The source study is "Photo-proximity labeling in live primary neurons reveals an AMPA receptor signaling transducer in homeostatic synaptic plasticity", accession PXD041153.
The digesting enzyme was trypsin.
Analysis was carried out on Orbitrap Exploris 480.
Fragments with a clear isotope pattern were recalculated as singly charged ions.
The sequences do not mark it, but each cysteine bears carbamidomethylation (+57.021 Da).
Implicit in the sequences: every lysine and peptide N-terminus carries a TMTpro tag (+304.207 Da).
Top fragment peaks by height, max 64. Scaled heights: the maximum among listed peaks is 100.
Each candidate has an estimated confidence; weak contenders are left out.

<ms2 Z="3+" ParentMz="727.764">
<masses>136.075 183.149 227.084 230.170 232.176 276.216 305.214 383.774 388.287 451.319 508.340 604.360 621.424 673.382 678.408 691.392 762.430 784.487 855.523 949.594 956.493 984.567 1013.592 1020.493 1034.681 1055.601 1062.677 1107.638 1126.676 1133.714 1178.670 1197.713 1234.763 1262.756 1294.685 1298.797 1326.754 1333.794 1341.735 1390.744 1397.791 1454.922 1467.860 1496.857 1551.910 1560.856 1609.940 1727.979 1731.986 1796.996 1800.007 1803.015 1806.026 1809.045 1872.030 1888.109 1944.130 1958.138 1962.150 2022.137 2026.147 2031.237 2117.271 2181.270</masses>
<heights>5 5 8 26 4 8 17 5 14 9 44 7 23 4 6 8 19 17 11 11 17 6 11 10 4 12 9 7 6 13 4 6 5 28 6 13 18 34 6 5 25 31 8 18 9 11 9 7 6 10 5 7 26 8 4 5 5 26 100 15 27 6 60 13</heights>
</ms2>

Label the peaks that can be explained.
508.34 y2, 1333.79 b7-CH4SO, 1262.76 b6-CH4SO, 1397.79 b7, 621.42 y3, 1326.75 b6, 1496.86 b8-CH4SO, 784.49 y4, 305.21 cleaved tag, 1133.71 b5-CH4SO, 2181.27 parent, 1055.60 y7, 1013.59 b3, 949.59 b3-CH4SO, 1560.86 b8, 855.52 y5, 451.32 y1, 1062.68 b4-CH4SO, 1609.94 b9-CH4SO, 1197.71 b5, 984.57 y6, 1126.68 b4, 136.08 immonium Y

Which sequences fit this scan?
M(ox)KEIAEAYLGK [99%]

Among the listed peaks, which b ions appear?
b3, b4, b5, b6, b7 and b8.

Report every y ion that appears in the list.
y1, y2, y3, y4, y5, y6 and y7.

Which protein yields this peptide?
Heat shock cognate 71 kDa protein (Hspa8, P63018), residues 127 to 137; number of other genes with the same peptide: 5.